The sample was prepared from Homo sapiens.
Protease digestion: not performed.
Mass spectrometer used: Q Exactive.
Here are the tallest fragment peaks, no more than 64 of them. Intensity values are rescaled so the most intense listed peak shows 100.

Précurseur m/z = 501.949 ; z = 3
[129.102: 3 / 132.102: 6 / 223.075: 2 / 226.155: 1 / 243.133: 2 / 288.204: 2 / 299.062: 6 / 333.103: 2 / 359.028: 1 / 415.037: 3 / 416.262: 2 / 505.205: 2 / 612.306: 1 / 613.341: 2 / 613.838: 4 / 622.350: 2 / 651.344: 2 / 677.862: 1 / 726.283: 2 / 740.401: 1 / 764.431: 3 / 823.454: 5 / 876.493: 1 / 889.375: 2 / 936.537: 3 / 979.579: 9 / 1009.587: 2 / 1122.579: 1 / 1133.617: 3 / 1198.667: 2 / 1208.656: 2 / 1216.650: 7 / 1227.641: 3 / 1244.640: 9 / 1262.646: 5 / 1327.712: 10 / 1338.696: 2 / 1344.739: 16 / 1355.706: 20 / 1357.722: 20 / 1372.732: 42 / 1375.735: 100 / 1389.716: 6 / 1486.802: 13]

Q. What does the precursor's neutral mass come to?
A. The calculation (m/z − 1.00728) × 3 returns 1502.825 Da.

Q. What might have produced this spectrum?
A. KPRAGTEIRFSEL
Est. probability: 0.99
Alternative assignments: none found

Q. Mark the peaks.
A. [(132.102, "y1"), (651.344, "y5"), (764.431, "y6"), (1122.579, "y10"), (1375.735, "y12"), (226.155, "b2"), (740.401, "b7"), (1009.587, "b9"), (622.350, "b11++"), (1372.732, "b12"), (243.133, "y2-H2O"), (1357.722, "y12-H2O"), (613.341, "b11-H2O++"), (613.838, "b11-NH3++"), (1355.706, "b12-NH3"), (677.862, "b12-H2O++"), (1344.739, "a12"), (612.306, "internal-PRAGTE")]

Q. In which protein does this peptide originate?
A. Protein AAR2 homolog (AAR2, Q9Y312), residues 199 to 211.

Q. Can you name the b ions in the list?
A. b2, b7, b9, b11 and b12.